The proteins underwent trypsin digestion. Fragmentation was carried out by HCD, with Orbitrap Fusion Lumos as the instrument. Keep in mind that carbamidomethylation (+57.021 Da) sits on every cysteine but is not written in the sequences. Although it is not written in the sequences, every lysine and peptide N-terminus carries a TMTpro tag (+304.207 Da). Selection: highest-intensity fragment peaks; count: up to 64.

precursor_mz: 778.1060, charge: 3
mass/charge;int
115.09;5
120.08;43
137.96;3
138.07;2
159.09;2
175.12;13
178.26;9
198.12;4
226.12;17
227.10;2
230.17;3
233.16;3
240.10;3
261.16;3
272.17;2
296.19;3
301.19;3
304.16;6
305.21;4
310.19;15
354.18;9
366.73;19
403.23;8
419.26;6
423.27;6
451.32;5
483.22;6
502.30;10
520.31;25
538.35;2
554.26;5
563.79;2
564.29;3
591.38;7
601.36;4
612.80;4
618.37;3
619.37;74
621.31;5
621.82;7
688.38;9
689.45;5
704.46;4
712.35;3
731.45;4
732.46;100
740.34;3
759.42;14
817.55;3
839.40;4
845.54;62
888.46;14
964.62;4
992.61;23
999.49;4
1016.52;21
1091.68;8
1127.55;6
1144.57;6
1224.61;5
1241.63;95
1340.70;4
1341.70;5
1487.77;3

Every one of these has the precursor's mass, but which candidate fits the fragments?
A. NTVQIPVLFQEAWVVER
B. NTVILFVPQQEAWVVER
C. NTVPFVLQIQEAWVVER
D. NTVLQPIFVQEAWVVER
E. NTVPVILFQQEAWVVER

B

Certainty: firm
Explained peaks: y1 175.12, y2 304.16, y3 403.23, y4 502.30, y5 688.38, y6 759.42, y7 888.46, y8 1016.52, y9 1144.57, y10 1241.63, y10++ 621.31, y11 1340.70, y12 1487.77, b1 419.26, b2 520.31, b3 619.37, b4 732.46, b5 845.54, b6 992.61, b7 1091.68, y8-NH3 999.49, y9-NH3 1127.55, y9-H2O++ 563.79, y10-NH3 1224.61, y10-NH3++ 612.80, b3-H2O 601.36, a3 591.38, a4 704.46, a5 817.55, a6 964.62, int. PQ-CO 198.12, int. PQ 226.12, int. LF-CO 233.16, int. LF 261.16, int. PQQ 354.18, int. PQQE 483.22, int. PQQEA 554.26, int. PQQEAW 740.34, imm. F 120.08, imm. W 159.09, whole tag 305.21, y9-H2O++ M+1 564.29, y10++ M+1 621.82, y11 M+1 1341.70